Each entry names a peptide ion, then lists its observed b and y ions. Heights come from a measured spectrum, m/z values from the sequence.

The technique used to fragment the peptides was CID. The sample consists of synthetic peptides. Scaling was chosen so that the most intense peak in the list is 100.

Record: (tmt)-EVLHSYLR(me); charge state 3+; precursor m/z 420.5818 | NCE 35
689.373 : 8 y5,
571.365 : 85 b3,
552.314 : 100 y4,
536.305 : 3 b7^2,
479.763 : 2 b6^2,
465.282 : 21 y3,
458.281 : 24 b2,
451.266 : 3 y7^2,
401.732 : 3 y6^2,
398.232 : 20 b5^2,
359.213 : 6 b1,
354.716 : 34 b4^2,
345.190 : 33 y5^2,
302.219 : 5 y2,
189.135 : 3 y1

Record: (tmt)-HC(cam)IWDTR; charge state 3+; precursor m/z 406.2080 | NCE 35
690.357 : 6 y5,
640.344 : 17 b3,
577.273 : 68 y4,
527.260 : 52 b2,
521.753 : 24 b6^2,
471.229 : 100 b5^2,
425.697 : 15 y6^2,
413.715 : 6 b4^2,
391.194 : 28 y3,
367.229 : 32 b1,
345.682 : 6 y5^2,
320.676 : 33 b3^2,
289.140 : 4 y4^2,
276.167 : 92 y2,
264.134 : 25 b2^2,
184.118 : 3 b1^2,
175.119 : 16 y1

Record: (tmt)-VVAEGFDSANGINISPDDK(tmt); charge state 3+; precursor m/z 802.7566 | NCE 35
1616.848 : 1 b14,
1389.721 : 7 b12,
1372.727 : 1 y11,
1276.637 : 6 b11,
1219.616 : 6 b10,
1130.625 : 1 y8,
1105.573 : 10 b9,
1039.516 : 1 y18^2,
1034.536 : 6 b8,
1017.541 : 28 y7,
947.504 : 13 b7,
903.498 : 12 y6,
832.477 : 11 b6,
790.414 : 100 y5,
787.897 : 4 y13^2,
730.383 : 4 y12^2,
703.382 : 65 y4,
686.867 : 12 y11^2,
685.408 : 13 b5,
651.349 : 2 y10^2,
628.387 : 11 b4,
606.330 : 3 y3,
594.327 : 3 y9^2,
565.816 : 2 y8^2,
509.274 : 5 y7^2,
499.344 : 7 b3,
491.303 : 2 y2,
452.253 : 1 y6^2,
428.307 : 6 b2,
395.711 : 4 y5^2,
376.276 : 4 y1,
352.195 : 4 y4^2,
329.239 : 3 b1

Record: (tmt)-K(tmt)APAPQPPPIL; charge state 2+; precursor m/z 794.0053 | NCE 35
1148.719 : 3 b7,
1051.666 : 100 b6,
929.545 : 2 y9,
826.555 : 11 b4,
761.456 : 4 y7,
728.458 : 22 b10^2,
671.916 : 3 b9^2,
658.465 : 6 b2,
623.390 : 3 b8^2,
587.428 : 3 b1,
574.863 : 9 b7^2,
536.344 : 65 y5,
526.337 : 13 b6^2,
439.292 : 16 y4,
342.239 : 3 y3

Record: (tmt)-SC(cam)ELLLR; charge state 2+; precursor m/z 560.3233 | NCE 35
945.528 : 48 b6,
832.444 : 100 b5,
803.444 : 13 y6,
719.360 : 65 b4,
643.414 : 6 y5,
606.275 : 60 b3,
514.371 : 47 y4,
477.233 : 8 b2,
402.226 : 2 y6^2,
401.287 : 4 y3,
317.202 : 6 b1,
288.203 : 4 y2,
175.119 : 20 y1

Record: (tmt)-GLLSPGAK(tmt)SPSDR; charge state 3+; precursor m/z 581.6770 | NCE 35
1143.632 : 2 y9,
989.558 : 1 y7,
825.503 : 2 b7,
784.956 : 100 b12^2,
754.466 : 2 b6,
728.920 : 2 y12^2,
727.443 : 4 b11^2,
672.378 : 7 y11^2,
635.400 : 19 b9^2,
615.836 : 8 y10^2,
600.392 : 14 b4,
591.884 : 25 b8^2,
572.320 : 14 y9^2,
561.263 : 17 y5,
513.360 : 12 b3,
495.283 : 2 y7^2,
474.231 : 5 y4,
459.764 : 2 y6^2,
400.276 : 9 b2,
377.178 : 1 y3,
287.192 : 3 b1,
175.119 : 8 y1

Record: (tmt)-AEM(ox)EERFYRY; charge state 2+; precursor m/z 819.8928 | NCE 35
1301.603 : 3 b8,
1209.536 : 7 y8,
1062.500 : 1 y7,
991.472 : 3 b6,
933.458 : 22 y6,
835.370 : 19 b5,
804.415 : 30 y5,
729.356 : 100 b9^2,
706.328 : 86 b4,
669.793 : 3 y9^2,
651.305 : 5 b8^2,
648.314 : 8 y4,
605.271 : 7 y8^2,
577.285 : 1 b3,
569.774 : 1 b7^2,
501.246 : 3 y3,
467.233 : 3 y6^2,
430.250 : 16 b2,
402.711 : 3 y5^2,
338.182 : 1 y2,
301.207 : 3 b1

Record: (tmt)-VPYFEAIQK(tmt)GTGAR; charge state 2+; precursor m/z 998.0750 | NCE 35
1821.031 : 3 b13,
1666.911 : 79 y13,
1569.859 : 3 y12,
1534.903 : 2 b9,
1406.795 : 6 y11,
1259.727 : 7 y10,
1177.646 : 2 b8,
1130.684 : 18 y9,
1059.647 : 4 y8,
1049.587 : 3 b7,
946.563 : 7 y7,
936.503 : 10 b6,
911.019 : 10 b13^2,
875.501 : 2 b12^2,
865.466 : 15 b5,
846.990 : 3 b11^2,
833.959 : 100 y13^2,
818.505 : 6 y6,
796.466 : 2 b10^2,
785.433 : 6 y12^2,
767.955 : 5 b9^2,
736.423 : 4 b4,
703.901 : 4 y11^2,
589.355 : 3 b3,
565.846 : 3 y9^2,
473.785 : 2 y7^2,
461.247 : 3 y5,
404.225 : 2 y4,
329.239 : 20 b1

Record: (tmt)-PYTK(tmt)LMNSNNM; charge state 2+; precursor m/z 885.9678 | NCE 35
1507.834 : 1 b9,
1444.713 : 2 y10,
1393.791 : 3 b8,
1306.759 : 4 b7,
1281.649 : 5 y9,
1192.716 : 10 b6,
1180.602 : 4 y8,
1061.676 : 8 b5,
948.592 : 6 b4,
823.344 : 13 y7,
811.442 : 100 b10^2,
754.421 : 37 b9^2,
722.860 : 2 y10^2,
710.260 : 2 y6,
697.399 : 12 b8^2,
653.883 : 36 b7^2,
596.862 : 14 b6^2,
591.334 : 4 b3,
579.219 : 2 y5,
531.342 : 8 b5^2,
490.286 : 4 b2

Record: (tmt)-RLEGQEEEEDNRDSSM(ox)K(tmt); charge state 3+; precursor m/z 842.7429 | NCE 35
1444.675 : 67 b10,
1071.563 : 22 b7,
949.915 : 33 y14^2,
942.521 : 11 b6,
915.427 : 33 b13^2,
792.854 : 11 y11^2,
728.333 : 11 y10^2,
697.375 : 22 y4,
663.812 : 11 y9^2,
628.398 : 22 b3,
541.777 : 100 y7^2